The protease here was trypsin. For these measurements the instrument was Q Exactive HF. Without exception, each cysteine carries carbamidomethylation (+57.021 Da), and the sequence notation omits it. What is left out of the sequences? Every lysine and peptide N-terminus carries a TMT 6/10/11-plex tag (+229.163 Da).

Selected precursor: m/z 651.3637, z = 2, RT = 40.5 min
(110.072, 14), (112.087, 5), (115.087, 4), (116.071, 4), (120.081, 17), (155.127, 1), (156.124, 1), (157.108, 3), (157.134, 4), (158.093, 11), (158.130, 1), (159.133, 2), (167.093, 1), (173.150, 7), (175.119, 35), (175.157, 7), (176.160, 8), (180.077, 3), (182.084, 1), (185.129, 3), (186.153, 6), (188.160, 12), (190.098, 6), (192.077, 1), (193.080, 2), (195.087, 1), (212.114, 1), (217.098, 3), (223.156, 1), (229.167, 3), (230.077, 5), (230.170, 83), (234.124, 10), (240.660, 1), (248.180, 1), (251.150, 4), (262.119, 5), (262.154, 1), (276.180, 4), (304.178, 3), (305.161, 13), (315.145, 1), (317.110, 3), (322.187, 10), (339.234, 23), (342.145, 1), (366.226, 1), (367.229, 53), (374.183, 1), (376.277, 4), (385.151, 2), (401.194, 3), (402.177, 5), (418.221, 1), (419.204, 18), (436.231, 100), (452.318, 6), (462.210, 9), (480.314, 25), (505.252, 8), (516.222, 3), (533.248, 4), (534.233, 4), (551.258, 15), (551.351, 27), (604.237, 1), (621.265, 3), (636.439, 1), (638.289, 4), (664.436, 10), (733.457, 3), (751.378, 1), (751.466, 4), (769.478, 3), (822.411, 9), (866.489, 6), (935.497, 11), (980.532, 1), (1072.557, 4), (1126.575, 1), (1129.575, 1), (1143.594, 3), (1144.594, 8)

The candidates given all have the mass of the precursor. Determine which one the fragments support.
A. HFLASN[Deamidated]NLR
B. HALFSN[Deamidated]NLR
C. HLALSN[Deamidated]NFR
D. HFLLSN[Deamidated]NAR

Result: C, HLALSN[Deamidated]NFR. Ion types: b and y; matched: 3 for A, 5 for B, 15 for C and 3 for D.

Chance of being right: 99%
Fragment assignments: 110.072: imm(H), 112.087: imm(R-NH3), 120.081: imm(F), 157.108: y1-H2O, 157.134: internal LA-CO, 158.093: y1-NH3, 175.119: y1, 185.129: internal LA, 230.077: internal N[Deamidated]N, 230.170: whole tag, 234.124: internal NF-CO, 262.119: internal NF, 304.178: y2-H2O, 305.161: y2-NH3, 317.110: internal SN[Deamidated]N, 322.187: y2, 339.234: a1, 367.229: b1, 418.221: y3-H2O, 419.204: y3-NH3, 436.231: y3, 452.318: a2, 480.314: b2, 533.248: y4-H2O, 534.233: y4-NH3, 551.258: y4, 551.351: b3, 621.265: y5-NH3, 636.439: a4, 638.289: y5, 664.436: b4, 733.457: b5-H2O, 751.378: y6, 751.466: b5, 822.411: y7, 866.489: b6, 935.497: y8, 980.532: b7